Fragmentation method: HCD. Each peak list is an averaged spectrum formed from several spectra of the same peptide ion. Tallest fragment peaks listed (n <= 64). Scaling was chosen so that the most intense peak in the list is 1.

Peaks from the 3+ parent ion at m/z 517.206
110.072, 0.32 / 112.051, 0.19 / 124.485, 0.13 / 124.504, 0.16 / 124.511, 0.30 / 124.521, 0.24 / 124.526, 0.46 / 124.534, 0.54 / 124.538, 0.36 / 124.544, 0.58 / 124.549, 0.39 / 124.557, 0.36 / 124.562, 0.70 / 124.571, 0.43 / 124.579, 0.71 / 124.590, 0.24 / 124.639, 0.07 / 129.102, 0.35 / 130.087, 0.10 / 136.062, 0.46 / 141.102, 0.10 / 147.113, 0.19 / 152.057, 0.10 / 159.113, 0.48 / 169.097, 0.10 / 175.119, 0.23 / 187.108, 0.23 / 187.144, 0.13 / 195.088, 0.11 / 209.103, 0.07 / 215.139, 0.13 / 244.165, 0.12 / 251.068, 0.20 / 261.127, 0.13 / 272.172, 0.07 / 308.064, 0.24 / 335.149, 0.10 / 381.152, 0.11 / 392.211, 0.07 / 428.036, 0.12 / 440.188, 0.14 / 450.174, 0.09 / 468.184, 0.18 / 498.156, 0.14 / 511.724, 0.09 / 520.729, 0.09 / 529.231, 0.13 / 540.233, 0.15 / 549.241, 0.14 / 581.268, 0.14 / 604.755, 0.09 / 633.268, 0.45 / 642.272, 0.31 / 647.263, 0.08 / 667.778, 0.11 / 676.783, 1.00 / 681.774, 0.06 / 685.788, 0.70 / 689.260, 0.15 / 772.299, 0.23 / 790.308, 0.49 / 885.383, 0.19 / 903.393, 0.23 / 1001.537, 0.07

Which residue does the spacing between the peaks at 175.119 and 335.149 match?
The separation is 160.030, consistent with cysteine (C) with carbamidomethylation at residue mass 160.031.

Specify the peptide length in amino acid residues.
A total of 13 residues.

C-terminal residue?
Arginine, symbol R.

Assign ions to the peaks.
175.119 = y_1, 335.149 = y_2, 529.231 = y_4, 689.260 = y_5, 790.308 = y_6, 903.393 = y_7, 187.108 = b_2, 772.299 = y_6-H2O, 885.383 = y_7-H2O, 169.097 = b_2-H2O, 159.113 = a_2, 110.072 = H immonium

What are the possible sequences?
VSGEGH[+79.9663]ITC[+57.0215]GHC[+57.0215]R
Reliability: firm

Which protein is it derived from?
L-threonine 3-dehydrogenase (tdh, P07913), residues 85 to 97.

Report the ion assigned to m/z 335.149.
The ion y_2 accounts for m/z 335.149: the last 2 residues (CR), charge 1+.

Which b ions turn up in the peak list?
b2.

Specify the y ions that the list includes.
y1, y2, y4, y5, y6 and y7.